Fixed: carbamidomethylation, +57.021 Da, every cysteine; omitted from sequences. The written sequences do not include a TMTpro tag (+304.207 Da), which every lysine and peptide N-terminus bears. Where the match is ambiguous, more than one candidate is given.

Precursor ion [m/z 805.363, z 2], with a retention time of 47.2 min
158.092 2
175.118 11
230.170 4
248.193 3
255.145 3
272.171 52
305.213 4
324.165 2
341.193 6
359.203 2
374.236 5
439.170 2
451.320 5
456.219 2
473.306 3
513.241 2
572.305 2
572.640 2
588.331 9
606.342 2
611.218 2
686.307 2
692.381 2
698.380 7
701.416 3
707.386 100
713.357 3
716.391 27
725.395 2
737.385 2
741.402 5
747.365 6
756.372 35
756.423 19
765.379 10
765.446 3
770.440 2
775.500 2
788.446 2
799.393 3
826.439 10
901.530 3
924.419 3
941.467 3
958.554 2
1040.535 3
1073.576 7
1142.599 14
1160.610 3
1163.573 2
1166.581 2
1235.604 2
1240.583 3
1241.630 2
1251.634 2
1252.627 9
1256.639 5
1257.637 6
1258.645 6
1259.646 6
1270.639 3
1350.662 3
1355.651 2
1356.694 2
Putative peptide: S[+79.9663]VDISLGDS[+79.9663]PR (0.99)
Share of listed intensity explained: 39% | Protein match: Pleckstrin homology domain-containing family A member 7 (PLEKHA7, Q6IQ23) | Organism: Homo sapiens | Stretches of unproven order: S1-D3, S5-L6, G7-D8
Peak identities: 175.118: y1; 272.171: y2; 439.170: y3; 611.218: y5; 924.419: y8; 686.307: b3; 799.393: b4; 158.092: y1-17; 255.145: y2-17; 341.193: y3-98; 456.219: y4-98; 513.241: y5-98; 713.357: y7-98; 826.439: y8-98; 941.467: y9-98; 1040.535: y10-98; 473.306: b2-98; 588.331: b3-98; 701.416: b4-98; 788.446: b5-98; 901.530: b6-98; 958.554: b7-98; 1073.576: b8-98; 1240.583: b9-98; 756.372: prec-98^2; 305.213: tag ion

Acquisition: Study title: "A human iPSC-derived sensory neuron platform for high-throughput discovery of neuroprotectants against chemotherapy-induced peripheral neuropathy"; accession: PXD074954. This one is from Homo sapiens. Protein cleavage by trypsin. Mass spectrometer Orbitrap Ascend, fragmentation HCD.